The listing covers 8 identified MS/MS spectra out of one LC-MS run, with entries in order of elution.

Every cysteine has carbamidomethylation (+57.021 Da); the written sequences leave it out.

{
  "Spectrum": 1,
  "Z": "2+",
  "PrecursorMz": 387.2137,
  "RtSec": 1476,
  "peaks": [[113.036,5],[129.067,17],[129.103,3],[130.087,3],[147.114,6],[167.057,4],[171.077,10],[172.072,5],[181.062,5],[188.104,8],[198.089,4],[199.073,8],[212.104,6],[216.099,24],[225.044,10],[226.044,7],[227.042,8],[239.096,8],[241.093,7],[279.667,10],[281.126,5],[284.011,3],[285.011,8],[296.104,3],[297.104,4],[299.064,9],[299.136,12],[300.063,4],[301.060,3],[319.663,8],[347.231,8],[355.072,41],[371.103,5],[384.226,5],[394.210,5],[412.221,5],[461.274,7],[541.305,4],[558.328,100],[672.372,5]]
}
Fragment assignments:
y1-H2O	129.103
y1-NH3	130.087
y1	147.114
a2	188.104
b2-H2O	198.089
b2-NH3	199.073
int(NP)	212.104
b2	216.099
y5++	279.667
int(PNS-H2O)	281.126
int(PNS)	299.136
y3	347.231
int(PNSI)	412.221
y4	461.274
y5-NH3	541.305
y5	558.328
y6	672.372
Suggested sequence: TNPNSIK, probability 0.99

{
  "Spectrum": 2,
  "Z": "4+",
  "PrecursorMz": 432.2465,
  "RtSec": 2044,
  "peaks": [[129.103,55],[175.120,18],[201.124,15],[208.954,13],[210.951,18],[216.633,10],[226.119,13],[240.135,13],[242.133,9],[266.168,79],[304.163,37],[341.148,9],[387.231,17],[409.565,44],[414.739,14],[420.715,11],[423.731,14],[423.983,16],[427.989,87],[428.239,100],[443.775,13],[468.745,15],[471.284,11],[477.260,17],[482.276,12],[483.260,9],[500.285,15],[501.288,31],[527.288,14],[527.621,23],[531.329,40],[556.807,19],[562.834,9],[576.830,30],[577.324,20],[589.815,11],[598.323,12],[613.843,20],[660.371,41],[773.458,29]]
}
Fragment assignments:
y1	175.120
y3++	216.633
int(PQ)	226.119
b2-NH3	240.135
b4-NH3++	242.133
y4++	266.168
y2	304.163
int(DPQ)	341.148
y6++	387.231
y10+++	409.565
b7++	420.715
precursor-NH3++++	427.989
precursor-NH3++++ iso1	428.239
y7++	443.775
b8-NH3++	468.745
b8++	477.260
b4-H2O	482.276
b4-NH3	483.260
b4	500.285
y8++	501.288
y4	531.329
y9-NH3++	556.807
b10-NH3++	589.815
b10++	598.323
y10++	613.843
y5	660.371
y6	773.458
Suggested sequence: KQKDPQDILEVKER, probability 0.99

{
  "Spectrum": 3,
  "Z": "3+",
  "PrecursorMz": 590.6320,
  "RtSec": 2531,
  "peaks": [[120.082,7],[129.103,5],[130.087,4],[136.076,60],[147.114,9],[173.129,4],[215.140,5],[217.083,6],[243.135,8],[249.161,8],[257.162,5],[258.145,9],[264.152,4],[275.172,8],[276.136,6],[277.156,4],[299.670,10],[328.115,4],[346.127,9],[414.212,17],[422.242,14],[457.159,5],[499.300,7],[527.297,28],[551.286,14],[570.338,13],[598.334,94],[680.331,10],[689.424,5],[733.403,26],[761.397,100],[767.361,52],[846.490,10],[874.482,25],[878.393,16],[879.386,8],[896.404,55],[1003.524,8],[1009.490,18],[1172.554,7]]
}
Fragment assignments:
Imm-F	120.082
y1-H2O	129.103
y1-NH3	130.087
Imm-Y	136.076
y1	147.114
int(LE-CO)	215.140
int(ES)	217.083
int(LE)	243.135
int(YL-CO)	249.161
y2-H2O	257.162
y2-NH3	258.145
b4++	264.152
y2	275.172
int(FQ)	276.136
int(YL)	277.156
b5++	299.670
int(ESE-H2O)	328.115
int(ESE)	346.127
b3	414.212
y3	422.242
a4	499.300
b4	527.297
y4	551.286
a5	570.338
b5	598.334
y5	680.331
a6	733.403
b6	761.397
y6	767.361
a7	846.490
b7	874.482
y7-H2O	878.393
y7-NH3	879.386
y7	896.404
b8	1003.524
y8	1009.490
y9	1172.554
Suggested sequence: REQLAYLESEEFQK, probability 0.99

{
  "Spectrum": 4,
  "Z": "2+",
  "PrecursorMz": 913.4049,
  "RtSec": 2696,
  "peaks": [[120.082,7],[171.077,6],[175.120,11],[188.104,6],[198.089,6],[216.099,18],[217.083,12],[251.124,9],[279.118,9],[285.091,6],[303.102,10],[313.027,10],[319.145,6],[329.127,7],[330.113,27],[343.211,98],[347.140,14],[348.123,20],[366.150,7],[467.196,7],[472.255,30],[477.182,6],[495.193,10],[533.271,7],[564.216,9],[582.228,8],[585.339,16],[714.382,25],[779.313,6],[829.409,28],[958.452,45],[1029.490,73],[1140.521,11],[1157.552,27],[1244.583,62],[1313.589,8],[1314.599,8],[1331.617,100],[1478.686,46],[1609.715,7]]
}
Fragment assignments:
Imm-F	120.082
y1	175.120
int(SQ-CO)	188.104
int(SQ-H2O)	198.089
int(SQ)	216.099
b2	217.083
int(MF-CO)	251.124
int(MF)	279.118
b3-H2O	330.113
y3	343.211
b3	348.123
int(MFS)	366.150
a4	467.196
y4	472.255
b4-H2O	477.182
b4	495.193
b5-H2O	564.216
b5	582.228
y5	585.339
y6	714.382
b7-H2O	779.313
y7	829.409
y8	958.452
y9	1029.490
y10-NH3	1140.521
y10	1157.552
y11	1244.583
y12-NH3	1314.599
y12	1331.617
y13	1478.686
y14	1609.715
Suggested sequence: N[Deamidated]TMFSSQAEDELEPAR, probability 0.99

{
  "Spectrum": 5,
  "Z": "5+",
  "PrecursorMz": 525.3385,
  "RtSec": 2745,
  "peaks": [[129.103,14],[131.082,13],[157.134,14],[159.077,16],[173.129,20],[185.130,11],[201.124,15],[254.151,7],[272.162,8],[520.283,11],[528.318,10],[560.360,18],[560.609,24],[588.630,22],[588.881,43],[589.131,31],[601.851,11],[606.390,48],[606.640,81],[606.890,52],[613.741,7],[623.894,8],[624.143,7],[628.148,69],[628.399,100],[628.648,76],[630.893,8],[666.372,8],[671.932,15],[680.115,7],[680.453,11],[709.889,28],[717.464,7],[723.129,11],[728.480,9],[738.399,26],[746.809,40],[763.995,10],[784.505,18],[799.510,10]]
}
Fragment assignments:
y1-H2O	129.103
a2	173.129
b2	201.124
b3-H2O	254.151
b3	272.162
y17+++	613.741
y12++	671.932
y19+++	680.115
y19+++ iso1	680.453
y20+++	723.129
y13++	728.480
y21+++	746.809
y14++	763.995
y22+++	784.505
y15++	799.510
Suggested sequence: LSALAEAKKLAAITKLRAKGQVLTK, probability 0.90

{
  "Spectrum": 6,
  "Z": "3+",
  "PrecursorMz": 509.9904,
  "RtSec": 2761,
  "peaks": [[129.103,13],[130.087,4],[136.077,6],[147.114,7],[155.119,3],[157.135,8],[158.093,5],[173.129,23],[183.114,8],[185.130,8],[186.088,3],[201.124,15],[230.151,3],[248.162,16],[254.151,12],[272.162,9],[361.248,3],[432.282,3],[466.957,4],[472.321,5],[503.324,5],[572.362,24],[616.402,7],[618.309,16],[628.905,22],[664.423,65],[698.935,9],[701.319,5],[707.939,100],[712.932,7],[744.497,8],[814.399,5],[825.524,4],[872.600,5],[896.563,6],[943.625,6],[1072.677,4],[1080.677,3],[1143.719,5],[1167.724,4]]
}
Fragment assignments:
y1-H2O	129.103
y1-NH3	130.087
y1	147.114
int(AL-CO)	157.135
a2	173.129
b2-H2O	183.114
int(AL)	185.130
b2	201.124
y2-H2O	230.151
y2	248.162
b3-H2O	254.151
b3	272.162
y3	361.248
y4	432.282
y9++	472.321
y5	503.324
y11++	572.362
y6	616.402
y12++	628.905
y13++	664.423
y14-H2O++	698.935
y14++	707.939
y7	744.497
y8	872.600
y9	943.625
y10	1072.677
y11	1143.719
b12	1167.724
Suggested sequence: LSALAEAKKLAAITK, probability 0.99

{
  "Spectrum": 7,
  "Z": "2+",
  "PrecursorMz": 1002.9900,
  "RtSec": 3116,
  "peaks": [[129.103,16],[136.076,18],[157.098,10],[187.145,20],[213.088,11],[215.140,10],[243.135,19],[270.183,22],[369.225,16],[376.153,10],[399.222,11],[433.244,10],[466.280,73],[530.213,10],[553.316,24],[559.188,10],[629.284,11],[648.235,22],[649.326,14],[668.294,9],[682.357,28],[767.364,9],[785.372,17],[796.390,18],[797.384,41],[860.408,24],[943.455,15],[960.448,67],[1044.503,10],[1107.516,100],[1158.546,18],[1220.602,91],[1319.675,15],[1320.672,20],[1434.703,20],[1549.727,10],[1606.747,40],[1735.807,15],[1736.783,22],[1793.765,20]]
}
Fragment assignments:
a2	129.103
Imm-Y	136.076
b2	157.098
int(LE-CO)	215.140
int(LE)	243.135
b3	270.183
y3	369.225
b4	399.222
y4	466.280
y5	553.316
b7-H2O	668.294
y6	682.357
b8-H2O	767.364
b8	785.372
y7	797.384
y8	960.448
y9	1107.516
y10	1220.602
y11	1319.675
y11 iso1	1320.672
y12	1434.703
y13	1549.727
y14	1606.747
Suggested sequence: GVLEGDDVLFYDESPPPR, probability 0.99

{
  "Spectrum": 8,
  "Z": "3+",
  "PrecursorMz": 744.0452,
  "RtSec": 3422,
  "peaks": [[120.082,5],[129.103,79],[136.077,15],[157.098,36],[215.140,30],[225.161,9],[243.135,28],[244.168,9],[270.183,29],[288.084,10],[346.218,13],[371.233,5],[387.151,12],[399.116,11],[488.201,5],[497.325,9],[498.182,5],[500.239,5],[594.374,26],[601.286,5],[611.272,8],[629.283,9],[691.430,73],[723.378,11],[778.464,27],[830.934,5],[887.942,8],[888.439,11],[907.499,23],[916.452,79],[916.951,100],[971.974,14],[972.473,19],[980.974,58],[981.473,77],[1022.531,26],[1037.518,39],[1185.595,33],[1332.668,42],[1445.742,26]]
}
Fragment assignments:
Imm-F	120.082
a2	129.103
Imm-Y	136.077
b2	157.098
int(LE-CO)	215.140
int(LE)	243.135
y2	244.168
b3	270.183
int(GDD)	288.084
y6++	346.218
int(GDDV)	387.151
y4	497.325
y5	594.374
y6	691.430
y12++	723.378
y7	778.464
y15++	887.942
y15++ iso1	888.439
y8	907.499
y16++	916.452
y16++ iso1	916.951
y17-H2O++	971.974
y17-H2O++ iso1	972.473
y17++	980.974
y17++ iso1	981.473
y9	1022.531
y18++	1037.518
y10	1185.595
y11	1332.668
y12	1445.742
Suggested sequence: GVLEGDDVLFYDESPPPRPK, probability 0.99

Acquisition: The sample is from Homo sapiens. Peptides were generated by digestion with trypsin. The data were collected using HCD fragmentation.